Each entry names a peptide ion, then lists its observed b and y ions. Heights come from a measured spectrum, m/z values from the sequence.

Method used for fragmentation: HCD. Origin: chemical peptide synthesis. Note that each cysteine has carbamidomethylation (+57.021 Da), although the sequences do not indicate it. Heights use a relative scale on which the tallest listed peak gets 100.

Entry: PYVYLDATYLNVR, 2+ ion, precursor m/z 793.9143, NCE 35
175.119 14.0 "y1"
261.123 100.0 "b2"
274.187 3.0 "y2"
360.192 37.0 "b3"
388.230 4.0 "y3"
501.314 4.0 "y4"
523.255 7.0 "b4"
636.339 1.0 "b5"
664.378 7.0 "y5"
765.425 11.0 "y6"
836.462 34.0 "y7"
951.489 36.0 "y8"
1064.573 26.0 "y9"
1227.637 37.0 "y10"
1326.705 18.0 "y11"
1489.769 5.0 "y12"

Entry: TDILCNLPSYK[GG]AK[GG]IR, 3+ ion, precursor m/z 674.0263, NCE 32
175.119 12.0 "y1"
217.082 31.0 "b2"
288.203 9.0 "y2"
330.166 20.0 "b3"
443.250 5.0 "b4"
503.793 5.0 "y6++"
530.341 7.0 "y3"
595.836 51.0 "y8++"
601.378 24.0 "y4"
603.281 3.0 "b5"
652.378 8.0 "y9++"
709.399 4.0 "y10++"
789.414 16.0 "y11++"
843.516 16.0 "y5"
845.956 10.0 "y12++"
902.499 4.0 "y13++"
1006.579 10.0 "y6"
1093.611 16.0 "y7"
1190.664 100.0 "y8"
1303.748 4.0 "y9"
1417.791 6.0 "y10"

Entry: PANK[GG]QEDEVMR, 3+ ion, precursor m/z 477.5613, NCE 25
169.097 11.0 "b2"
175.119 61.0 "y1"
203.118 2.0 "y3++"
263.143 14.0 "b4++"
283.140 11.0 "b3"
306.159 40.0 "y2"
325.152 7.0 "y5++"
327.172 27.0 "b5++"
391.693 26.0 "b6++"
405.228 67.0 "y3"
449.207 27.0 "b7++"
453.703 3.0 "y7++"
513.728 8.0 "b8++"
525.278 12.0 "b4"
534.270 66.0 "y4"
574.772 11.0 "y8++"
631.793 10.0 "y9++"
649.297 100.0 "y5"
653.337 18.0 "b5"
667.312 12.0 "y10++"
778.340 54.0 "y6"
782.379 6.0 "b6"
906.399 6.0 "y7"

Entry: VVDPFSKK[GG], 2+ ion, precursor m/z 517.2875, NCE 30
199.144 37.0 "b2"
312.179 1.0 "y4++"
314.171 23.0 "b3"
360.706 34.0 "y5++"
389.251 6.0 "y2"
418.219 16.0 "y6++"
467.753 1.0 "y7++"
476.283 17.0 "y3"
623.351 15.0 "y4"
720.404 100.0 "y5"
835.431 78.0 "y6"
934.499 9.0 "y7"

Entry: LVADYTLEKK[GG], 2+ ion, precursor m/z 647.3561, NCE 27
213.160 47.0 "b2"
261.156 7.0 "y1"
284.197 8.0 "b3"
389.251 14.0 "y2"
399.224 9.0 "b4"
448.248 3.0 "y6++"
505.761 1.0 "y7++"
518.293 13.0 "y3"
541.280 8.0 "y8++"
562.287 4.0 "b5"
590.814 7.0 "y9++"
631.377 17.0 "y4"
663.335 2.0 "b6"
732.425 31.0 "y5"
895.488 26.0 "y6"
905.461 1.0 "b8"
1010.515 29.0 "y7"
1081.552 100.0 "y8"
1180.621 4.0 "y9"

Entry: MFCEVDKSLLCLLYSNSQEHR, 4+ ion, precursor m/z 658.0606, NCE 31
156.593 2.0 "y2++"
175.119 21.0 "y1"
279.116 32.0 "b2"
312.178 22.0 "y2"
328.659 7.0 "y5++"
378.516 2.0 "y9+++"
385.681 7.0 "y6++"
429.197 18.0 "y7++"
439.147 11.0 "b3"
441.220 17.0 "y3"
499.210 3.0 "b8++"
510.728 38.0 "y8++"
567.270 24.0 "y9++"
568.189 6.0 "b4"
569.279 18.0 "y4"
612.294 2.0 "b10++"
616.653 4.0 "y15+++"
623.812 17.0 "y10++"
654.995 4.0 "y16+++"
656.311 27.0 "y5"
692.309 4.0 "b11++"
703.828 26.0 "y11++"
731.032 5.0 "y18+++"
760.370 12.0 "y12++"
770.354 37.0 "y6"
782.285 3.0 "b6"
784.375 22.0 "y19+++"
816.912 3.0 "y13++"
833.398 11.0 "y20+++"
857.386 91.0 "y7"
860.428 8.0 "y14++"
924.475 4.0 "y15++"
981.989 8.0 "y16++"
997.412 8.0 "b8"
1020.449 100.0 "y8"
1031.523 5.0 "y17++"
1096.044 3.0 "y18++"
1110.496 8.0 "b9"
1133.533 26.0 "y9"
1223.580 5.0 "b10"
1246.617 10.0 "y10"
1406.648 4.0 "y11"

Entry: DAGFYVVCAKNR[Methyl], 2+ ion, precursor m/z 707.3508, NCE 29
187.071 5.0 "b2"
189.135 5.0 "y1"
244.093 37.0 "b3"
303.178 3.0 "y2"
381.208 6.0 "y6++"
391.161 33.0 "b4"
430.742 4.0 "y7++"
431.272 5.0 "y3"
502.310 14.0 "y4"
512.274 34.0 "y8++"
554.225 24.0 "b5"
614.319 30.0 "y10++"
649.837 18.0 "y11++"
653.293 13.0 "b6"
662.340 58.0 "y5"
761.409 100.0 "y6"
860.477 82.0 "y7"
1023.540 67.0 "y8"

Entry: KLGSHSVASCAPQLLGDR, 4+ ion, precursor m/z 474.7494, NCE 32
175.119 33.0 "y1"
230.629 5.0 "y4++"
290.146 1.0 "y2"
305.669 4.0 "b6++"
347.167 62.0 "y3"
355.203 9.0 "b7++"
390.722 24.0 "b8++"
399.727 28.0 "y7++"
434.238 17.0 "b9++"
435.246 2.0 "y8++"
460.251 100.0 "y4"
514.253 30.0 "b10++"
515.261 7.0 "y9++"
523.299 4.0 "b5"
536.284 7.0 "b16+++"
549.772 49.0 "b11++"
573.336 84.0 "y5"
598.298 7.0 "b12++"
610.331 4.0 "b6"
662.327 10.0 "b13++"
701.394 25.0 "y6"
709.399 7.0 "b7"
780.436 8.0 "b8"
798.447 31.0 "y7"
867.468 7.0 "b9"
1027.499 4.0 "b10"
1098.536 18.0 "b11"

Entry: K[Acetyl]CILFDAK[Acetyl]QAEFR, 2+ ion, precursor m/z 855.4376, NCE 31
175.119 11.0 "y1"
322.187 26.0 "y2"
331.143 100.0 "b2"
444.228 83.0 "b3"
451.230 9.0 "y3"
522.267 18.0 "y4"
557.312 15.0 "b4"
650.326 19.0 "y5"
704.380 2.0 "b5"
819.407 2.0 "b6"
820.431 21.0 "y6"
891.468 53.0 "y7"
1006.495 66.0 "y8"
1153.564 97.0 "y9"
1266.648 79.0 "y10"
1379.732 42.0 "y11"
1539.762 9.0 "y12"

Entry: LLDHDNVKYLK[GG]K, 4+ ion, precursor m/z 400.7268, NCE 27
147.113 21.0 "y1"
227.175 8.0 "b2"
240.134 3.0 "b4++"
333.203 4.0 "y4++"
342.202 2.0 "b3"
389.251 28.0 "y2"
397.250 9.0 "y5++"
420.235 34.0 "y9+++"
446.784 2.0 "y6++"
458.577 59.0 "y10+++"
496.272 100.0 "y11+++"
502.335 29.0 "y3"
503.806 7.0 "y7++"
549.783 4.0 "b9++"
561.319 18.0 "y8++"
594.288 4.0 "b5"
629.849 37.0 "y9++"
665.398 59.0 "y4"
687.362 48.0 "y10++"
708.331 6.0 "b6"
793.493 11.0 "y5"
807.400 4.0 "b7"
1006.604 2.0 "y7"
1098.558 2.0 "b9"
1121.631 2.0 "y8"

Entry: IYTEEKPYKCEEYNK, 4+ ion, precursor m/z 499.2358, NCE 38
147.113 73.0 "y1"
261.156 95.0 "y2"
277.155 29.0 "b2"
378.202 4.0 "b3"
410.854 5.0 "y9+++"
421.671 8.0 "y6++"
424.219 59.0 "y3"
453.552 2.0 "y10+++"
485.719 17.0 "y7++"
507.245 2.0 "b4"
524.241 2.0 "b12+++"
553.262 41.0 "y4"
567.250 19.0 "y8++"
573.263 10.0 "y13+++"
615.777 86.0 "y9++"
616.610 2.0 "b14+++"
679.824 36.0 "y10++"
682.304 36.0 "y5"
744.345 18.0 "y11++"
808.867 19.0 "y12++"
842.335 74.0 "y6"
859.391 34.0 "y13++"
970.430 57.0 "y7"
1133.493 22.0 "y8"
1230.546 100.0 "y9"
1358.641 3.0 "y10"
1487.683 3.0 "y11"

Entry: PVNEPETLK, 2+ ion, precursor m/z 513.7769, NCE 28
147.113 11.0 "y1"
197.128 46.0 "b2"
260.197 4.0 "y2"
311.171 12.0 "b3"
361.245 6.0 "y3"
440.214 15.0 "b4"
465.251 2.0 "y8++"
587.340 34.0 "y5"
666.309 4.0 "b6"
716.383 10.0 "y6"
767.357 3.0 "b7"
830.425 100.0 "y7"
880.441 2.0 "b8"
929.494 24.0 "y8"